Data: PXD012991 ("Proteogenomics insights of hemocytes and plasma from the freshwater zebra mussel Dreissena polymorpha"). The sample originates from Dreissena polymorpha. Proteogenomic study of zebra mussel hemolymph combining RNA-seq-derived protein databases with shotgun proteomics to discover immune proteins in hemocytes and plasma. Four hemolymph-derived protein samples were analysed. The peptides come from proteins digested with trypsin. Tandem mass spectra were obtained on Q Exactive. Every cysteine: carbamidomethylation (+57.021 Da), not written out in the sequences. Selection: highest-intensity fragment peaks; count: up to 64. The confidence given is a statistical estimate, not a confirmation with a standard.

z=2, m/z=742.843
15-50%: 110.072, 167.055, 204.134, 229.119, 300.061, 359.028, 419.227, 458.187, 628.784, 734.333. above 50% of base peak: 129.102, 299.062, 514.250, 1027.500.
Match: LDNDPDKMHSQGK
Confidence in the match: 90%
Close rivals: none close
Elemental formula: C60H97N19O23S
Share of listed intensity explained: 69%
Bonds covered: 4 of 12
Protein match: Golgi apparatus protein 1 (DPMN_176565, A0A9D4E750)
Location: 105-117
Neutral mass: 1483.671 Da
Residues whose order the peaks leave open: L1-D2, N3-D4, P5-H9, S10-Q11, G12-K13
Assigned peaks: y2 +GK (204.13), y4 +SQ (419.23), y9 (1027.50), y9^2 (514.25), y11^2 +ND (628.78), b2 +LD (229.12), b4 +ND (458.19), y1-H2O (129.10), parent-NH3^2 (734.33), imm H (110.07)